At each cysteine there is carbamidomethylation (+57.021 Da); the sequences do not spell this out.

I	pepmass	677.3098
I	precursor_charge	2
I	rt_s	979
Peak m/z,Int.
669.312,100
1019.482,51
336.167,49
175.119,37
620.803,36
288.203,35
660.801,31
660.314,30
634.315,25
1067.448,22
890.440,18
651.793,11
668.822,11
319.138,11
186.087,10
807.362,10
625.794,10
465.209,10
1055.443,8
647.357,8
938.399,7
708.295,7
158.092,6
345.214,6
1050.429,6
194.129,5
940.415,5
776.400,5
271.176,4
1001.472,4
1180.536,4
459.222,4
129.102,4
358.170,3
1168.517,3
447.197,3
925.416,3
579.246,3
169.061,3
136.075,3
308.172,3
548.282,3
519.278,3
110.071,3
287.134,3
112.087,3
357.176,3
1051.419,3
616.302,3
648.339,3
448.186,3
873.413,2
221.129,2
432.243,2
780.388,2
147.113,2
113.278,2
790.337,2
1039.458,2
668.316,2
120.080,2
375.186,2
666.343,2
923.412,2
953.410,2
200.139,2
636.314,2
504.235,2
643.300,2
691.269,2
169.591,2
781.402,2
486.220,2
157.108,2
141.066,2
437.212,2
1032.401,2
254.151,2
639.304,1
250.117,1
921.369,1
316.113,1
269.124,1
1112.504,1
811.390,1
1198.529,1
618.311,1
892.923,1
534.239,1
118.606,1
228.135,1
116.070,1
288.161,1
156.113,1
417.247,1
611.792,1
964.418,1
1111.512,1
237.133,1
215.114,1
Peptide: ANLDCNFSSPTK
Confidence: 90%
Mods: only the fixed ones
Elemental formula: C56H88N16O21S
Precursor mass error: +1.5 ppm
Backbone bonds with an ion: 9 of 11
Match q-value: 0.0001
Observed mass: 1352.605 Da
Order not shown by the fragments: A1-N2, P10-T11
Ions assigned: 186.087 b2, 1055.443 y9, 158.092 a2, 345.214 y3, 940.415 y8, 271.176 a3, 129.102 y1-H2O, 1168.517 y10, 169.061 b2-NH3, 519.278 y5, 648.339 y6-H2O, 432.243 y4, 780.388 y7, 147.113 y1, 120.080 imm F, 666.343 y6

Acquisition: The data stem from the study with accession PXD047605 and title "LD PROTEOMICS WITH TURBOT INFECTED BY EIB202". The sample was prepared from Scophthalmus maximus. Proteolytic enzyme: trypsin. The spectra come from Q Exactive HF, and fragmentation was by HCD.